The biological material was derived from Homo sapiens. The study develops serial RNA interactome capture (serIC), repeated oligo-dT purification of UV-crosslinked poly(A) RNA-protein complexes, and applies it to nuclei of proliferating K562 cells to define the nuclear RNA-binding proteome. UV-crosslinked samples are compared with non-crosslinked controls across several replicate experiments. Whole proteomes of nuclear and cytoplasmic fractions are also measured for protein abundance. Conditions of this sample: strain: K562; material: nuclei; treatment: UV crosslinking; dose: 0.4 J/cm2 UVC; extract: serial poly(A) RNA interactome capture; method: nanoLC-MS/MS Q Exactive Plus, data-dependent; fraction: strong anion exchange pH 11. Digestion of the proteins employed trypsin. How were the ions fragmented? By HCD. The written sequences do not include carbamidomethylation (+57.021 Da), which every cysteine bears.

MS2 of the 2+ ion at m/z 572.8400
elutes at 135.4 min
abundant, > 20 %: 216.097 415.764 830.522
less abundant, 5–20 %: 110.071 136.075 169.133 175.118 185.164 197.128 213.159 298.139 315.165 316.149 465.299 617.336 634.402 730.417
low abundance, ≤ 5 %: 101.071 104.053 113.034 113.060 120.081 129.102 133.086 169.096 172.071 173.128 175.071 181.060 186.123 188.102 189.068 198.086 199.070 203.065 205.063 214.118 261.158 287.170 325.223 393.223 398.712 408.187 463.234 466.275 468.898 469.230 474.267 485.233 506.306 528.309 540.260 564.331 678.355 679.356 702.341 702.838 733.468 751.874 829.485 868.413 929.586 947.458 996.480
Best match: TNVPVKLFAR
Assignment confidence: 0.90
Alternatives: nothing close
Modifications: none; Chemical formula: C53H89N15O13; Intensity explained: 71%; Bond coverage: 7 of 9; Protein match: RNA-binding protein Raly (RALY, Q9UKM9); Position in protein: 160-169; Organism: Homo sapiens; Neutral mass: 1143.665 Da; Order not shown by the fragments: T1-N2, F8-A9
What each peak is: 216.097: b2, 830.522: y7, 415.764: y7^2, 315.165: b3, 465.299: y8^2, 169.133: int. VP-CO, 197.128: int. VP, 175.118: y1, 298.139: b3-NH3, 634.402: y5, 929.586: y8, 120.081: imm F, 733.468: y6, 287.170: a3, 188.102: a2, 506.306: y4, 186.123: int. NV-CO, 564.331: prec-NH3^2, 214.118: int. NV, 198.086: b2-H2O, 393.223: y3, 199.070: b2-NH3, 325.223: int. PVK, 261.158: int. LF